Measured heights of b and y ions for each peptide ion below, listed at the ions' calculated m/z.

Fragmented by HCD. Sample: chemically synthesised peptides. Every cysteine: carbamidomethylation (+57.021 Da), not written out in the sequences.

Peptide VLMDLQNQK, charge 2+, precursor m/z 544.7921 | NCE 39
147.113[46] = y1
213.160[100] = b2
275.171[16] = y2
389.214[89] = y3
517.273[24] = y4
630.357[68] = y5
745.384[91] = y6
876.424[82] = y7
989.508[20] = y8

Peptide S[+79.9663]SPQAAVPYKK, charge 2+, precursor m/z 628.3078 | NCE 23
147.113[10] = y1
255.038[7] = b2
275.208[4] = y2
438.271[2] = y3
480.149[6] = b4
501.293[100] = y9^2+
535.324[73] = y4
551.186[4] = b5
622.223[6] = b6
634.392[20] = y5
705.429[20] = y6
721.292[12] = b7
776.466[20] = y7
904.525[6] = y8
1001.578[9] = y9

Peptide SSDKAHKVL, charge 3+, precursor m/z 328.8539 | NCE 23
132.102[16] = y1
175.071[13] = b2
231.170[9] = y2
348.232[16] = y6^2+
359.265[11] = y3
377.696[12] = b7^2+
405.745[51] = y7^2+
427.230[11] = b8^2+
449.261[100] = y8^2+
496.324[9] = y4
567.361[11] = y5

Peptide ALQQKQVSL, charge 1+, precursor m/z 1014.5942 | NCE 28
185.128[3] = b2
313.187[18] = b3
441.246[21] = b4
446.261[1] = y4
569.341[22] = b5
574.356[27] = y5
697.399[70] = b6
702.414[10] = y6
796.468[100] = b7
830.473[7] = y7
883.500[25] = b8

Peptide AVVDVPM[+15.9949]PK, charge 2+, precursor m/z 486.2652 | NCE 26
171.113[57] = b2
244.166[6] = y2
270.181[8] = b3
294.165[2] = y5^2+
385.208[15] = b4
391.201[2] = y3
401.212[10] = y7^2+
484.277[3] = b5
488.254[73] = y4
587.322[35] = y5
702.349[72] = y6
801.417[100] = y7

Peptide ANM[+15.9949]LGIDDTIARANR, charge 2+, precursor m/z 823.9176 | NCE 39
175.119[45] = y1
186.087[81] = b2
289.162[8] = y2
333.123[23] = b3
360.199[23] = y3
401.238[100] = y7^2+
458.752[93] = y8^2+
503.228[1] = b5
516.265[6] = y9^2+
572.807[4] = y10^2+
587.337[5] = y5
601.318[18] = y11^2+
657.860[18] = y12^2+
700.421[5] = y6
731.378[2] = y13^2+
801.469[13] = y7
916.496[10] = y8
1031.523[5] = y9
1201.628[7] = y11
1314.712[2] = y12

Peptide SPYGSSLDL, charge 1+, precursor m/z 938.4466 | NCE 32
185.092[55] = b2
247.129[19] = y2
348.155[48] = b3
405.177[100] = b4
492.209[49] = b5
579.241[20] = b6
692.325[19] = b7
807.352[60] = b8
851.415[27] = y8

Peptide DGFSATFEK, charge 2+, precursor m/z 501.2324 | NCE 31
147.113[11] = y1
173.056[12] = b2
276.155[15] = y2
320.124[8] = b3
407.156[2] = b4
415.208[3] = y7^2+
423.224[18] = y3
524.271[23] = y4
595.309[32] = y5
682.341[100] = y6
829.409[11] = y7
886.430[2] = y8

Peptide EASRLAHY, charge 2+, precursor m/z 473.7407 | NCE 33
182.081[12] = y1
314.674[2] = b6^2+
319.140[20] = y2
383.204[24] = b7^2+
390.177[3] = y3
444.220[10] = b4
503.261[2] = y4
557.304[12] = b5
628.341[100] = b6
659.362[2] = y5
765.400[19] = b7
817.432[2] = y7

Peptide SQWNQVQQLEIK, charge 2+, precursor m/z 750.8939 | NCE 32
147.113[26] = y1
216.098[100] = b2
260.197[32] = y2
389.239[17] = y3
402.177[13] = b3
493.287[1] = y8^2+
502.324[25] = y4
516.220[8] = b4
630.382[23] = y5
643.349[2] = y10^2+
644.279[7] = b5
743.347[5] = b6
758.441[43] = y6
857.509[44] = y7
871.406[2] = b7
985.568[26] = y8
1099.611[51] = y9
1241.591[2] = b10
1285.690[39] = y10

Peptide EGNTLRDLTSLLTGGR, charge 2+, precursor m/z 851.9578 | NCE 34
175.119[36] = y1
187.071[5] = b2
232.140[7] = y2
289.162[14] = y3
301.114[5] = b3
390.210[19] = y4
402.162[9] = b4
503.294[24] = y5
544.273[5] = b10^2+
594.838[5] = y11^2+
616.378[12] = y6
651.380[8] = y12^2+
671.347[13] = b6
703.410[22] = y7
758.926[8] = y14^2+
786.374[26] = b7
787.436[100] = y15^2+
804.457[30] = y8
917.541[50] = y9
1000.506[6] = b9
1032.568[41] = y10
1087.538[15] = b10
1200.622[21] = b11
1313.706[21] = b12
1414.754[9] = b13
1528.797[10] = b15

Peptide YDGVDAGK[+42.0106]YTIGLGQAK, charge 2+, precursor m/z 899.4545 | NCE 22
147.113[6] = y1
218.150[11] = y2
279.098[8] = b2
336.119[12] = b3
403.230[53] = y4
435.187[26] = b4
550.214[29] = b5
573.336[100] = y6
621.251[25] = b6
682.364[11] = y13^2+
686.420[32] = y7
731.899[7] = y14^2+
760.409[36] = y15^2+
787.467[56] = y8
848.378[36] = b8
950.531[97] = y9
1011.442[21] = b9
1112.490[7] = b10
1120.636[24] = y10
1177.658[99] = y11
1225.573[27] = b11
1248.695[48] = y12
1282.595[8] = b12
1363.722[91] = y13
1395.679[20] = b13

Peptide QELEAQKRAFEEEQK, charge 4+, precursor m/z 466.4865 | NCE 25
147.113[7] = y1
275.171[11] = y2
455.237[59] = y11^3+
498.251[67] = y12^3+
533.257[7] = y4
535.946[100] = y13^3+
572.944[19] = b14^3+
578.960[15] = y14^3+
582.804[11] = y9^2+
646.833[4] = y10^2+
682.352[15] = y11^2+
746.873[7] = y12^2+